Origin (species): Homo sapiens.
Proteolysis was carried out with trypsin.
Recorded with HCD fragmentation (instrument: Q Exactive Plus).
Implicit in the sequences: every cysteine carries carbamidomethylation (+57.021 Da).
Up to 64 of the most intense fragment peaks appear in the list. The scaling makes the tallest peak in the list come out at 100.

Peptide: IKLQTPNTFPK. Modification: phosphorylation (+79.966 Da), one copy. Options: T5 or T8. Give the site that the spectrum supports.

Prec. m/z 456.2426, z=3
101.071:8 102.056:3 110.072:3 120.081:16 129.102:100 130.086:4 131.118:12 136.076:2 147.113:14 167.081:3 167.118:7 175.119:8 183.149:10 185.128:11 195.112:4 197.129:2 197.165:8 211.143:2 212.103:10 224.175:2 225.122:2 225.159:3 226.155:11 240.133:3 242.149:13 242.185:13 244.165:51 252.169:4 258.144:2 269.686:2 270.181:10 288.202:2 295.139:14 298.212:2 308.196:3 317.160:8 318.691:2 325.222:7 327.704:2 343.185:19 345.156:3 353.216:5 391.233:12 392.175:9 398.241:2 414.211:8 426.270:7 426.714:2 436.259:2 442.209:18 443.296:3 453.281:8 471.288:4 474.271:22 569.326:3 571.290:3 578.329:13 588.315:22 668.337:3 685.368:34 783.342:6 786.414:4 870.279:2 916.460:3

Assigned site T8: IKLQTPNT(ph)FPK. Modification at T8 explains y6(2+) at 392.175, b7(2+) at 398.241 and y6 at 783.342; modification at T5 does not.

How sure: confident, 99%
Peak identities: 129.102 -> y1-H2O, 244.165 -> y2, 685.368 -> y6-H3PO4, 474.271 -> y4-H3PO4, 588.315 -> y5-H3PO4, 343.185 -> y6-H3PO4(2+), 120.081 -> imm(F), 147.113 -> y1, 242.185 -> b2, 242.149 -> internal LQ, 578.329 -> y10-H3PO4(2+), 391.233 -> y3, 226.155 -> y2-H2O, 212.103 -> internal PN, 392.175 -> y6(2+), 101.071 -> imm(Q), 783.342 -> y6, 130.086 -> y1-NH3, 471.288 -> internal KLQT, 786.414 -> y7-H3PO4, 225.159 -> b2-NH3, 224.175 -> b2-H2O, 398.241 -> b7(2+)